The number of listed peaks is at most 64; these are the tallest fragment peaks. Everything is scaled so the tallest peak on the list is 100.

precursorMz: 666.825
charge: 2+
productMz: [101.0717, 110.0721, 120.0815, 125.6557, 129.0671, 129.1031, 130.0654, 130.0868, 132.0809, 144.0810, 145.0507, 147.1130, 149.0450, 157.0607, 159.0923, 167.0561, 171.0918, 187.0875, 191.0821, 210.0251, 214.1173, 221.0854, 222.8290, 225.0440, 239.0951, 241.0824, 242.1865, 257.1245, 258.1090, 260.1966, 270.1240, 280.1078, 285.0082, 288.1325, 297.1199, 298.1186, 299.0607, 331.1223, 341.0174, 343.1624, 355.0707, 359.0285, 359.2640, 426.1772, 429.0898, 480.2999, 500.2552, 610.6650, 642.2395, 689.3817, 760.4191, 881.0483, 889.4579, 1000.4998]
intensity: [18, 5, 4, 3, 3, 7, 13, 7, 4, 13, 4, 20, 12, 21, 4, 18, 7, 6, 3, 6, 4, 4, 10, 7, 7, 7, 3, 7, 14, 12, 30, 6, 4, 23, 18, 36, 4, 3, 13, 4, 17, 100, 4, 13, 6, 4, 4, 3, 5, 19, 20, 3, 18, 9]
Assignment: EWQEASNEVLK 99%
Modified residues: none
Elemental formula: C58H89N15O21
Monoisotopic mass: 1331.6357 Da
Matched intensity: 36%
Backbone bonds with an ion: 6 of 10
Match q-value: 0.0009
Precursor neutral mass: 1331.635 Da
Explained peaks:
imm Q: 101.0717
y(1)-18: 129.1031
y(1)-17: 130.0868
y(1): 147.1130
imm W: 159.0923
y(2)-18: 242.1865
y(2): 260.1966
a(2): 288.1325
b(2)-18: 298.1186
internal SNE: 331.1223
internal NEV: 343.1624
y(3): 359.2640
b(3)-18: 426.1772
y(9)-18^2: 500.2552
y(6): 689.3817
y(7): 760.4191
y(8): 889.4579
y(9)-17: 1000.4998

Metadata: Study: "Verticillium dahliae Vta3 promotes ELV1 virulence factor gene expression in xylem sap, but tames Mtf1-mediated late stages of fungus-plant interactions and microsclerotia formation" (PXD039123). The biological source of the sample is Verticillium dahliae JR2. Experimental condition: strain: JR2; material: mycelium; medium: potato dextrose medium; time: 5 days growth; extract: GFP-Trap pull-down eluate. Digestion was done with trypsin. The data come from Q Exactive HF. These are deconvoluted peaks, so an ion of higher charge, the precursor included, can appear at its 1+ m/z.